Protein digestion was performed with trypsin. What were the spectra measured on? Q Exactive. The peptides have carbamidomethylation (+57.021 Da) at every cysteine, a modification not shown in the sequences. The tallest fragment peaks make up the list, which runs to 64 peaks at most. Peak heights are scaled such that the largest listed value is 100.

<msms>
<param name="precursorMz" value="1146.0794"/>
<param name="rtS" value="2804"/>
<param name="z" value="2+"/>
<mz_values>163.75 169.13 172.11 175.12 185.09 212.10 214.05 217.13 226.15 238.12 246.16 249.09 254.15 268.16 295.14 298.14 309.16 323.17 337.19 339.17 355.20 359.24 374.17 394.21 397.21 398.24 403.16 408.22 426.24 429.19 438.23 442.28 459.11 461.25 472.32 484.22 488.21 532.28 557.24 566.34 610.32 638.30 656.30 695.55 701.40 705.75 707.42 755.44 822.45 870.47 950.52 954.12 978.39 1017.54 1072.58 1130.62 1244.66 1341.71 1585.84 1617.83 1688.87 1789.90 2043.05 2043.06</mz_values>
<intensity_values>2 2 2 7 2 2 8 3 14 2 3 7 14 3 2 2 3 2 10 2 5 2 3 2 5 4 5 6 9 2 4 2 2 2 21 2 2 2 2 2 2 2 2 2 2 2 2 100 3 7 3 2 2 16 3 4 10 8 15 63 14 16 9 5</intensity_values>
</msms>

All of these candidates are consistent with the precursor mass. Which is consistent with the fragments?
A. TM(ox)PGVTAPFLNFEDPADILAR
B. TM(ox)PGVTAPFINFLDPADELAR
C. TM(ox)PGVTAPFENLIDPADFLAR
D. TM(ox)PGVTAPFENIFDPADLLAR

Which one? D, TM(ox)PGVTAPFENIFDPADLLAR. In terms of matched b and y ions, the counts are 12 for A, 9 for B, 12 for C and 15 for D.

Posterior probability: 90%
Annotation: 175.12 (y1), 185.09 (b2-CH4SO), 246.16 (y2), 249.09 (b2), 254.15 (int. PGV), 339.17 (b4-CH4SO), 355.20 (int. PGVT), 359.24 (y3), 374.17 (int. PFE), 397.21 (int. PADL), 403.16 (b4), 426.24 (int. PGVTA), 438.23 (b5-CH4SO), 472.32 (y4), 484.22 (b5-H2O), 488.21 (int. PFEN), 610.32 (b7-CH4SO), 656.30 (b7-H2O), 755.44 (y7), 870.47 (y8), 1017.54 (y9), 1130.62 (y10), 1244.66 (y11), 1617.83 (y14), 1688.87 (y15), 1789.90 (y16), 2043.05 (y19)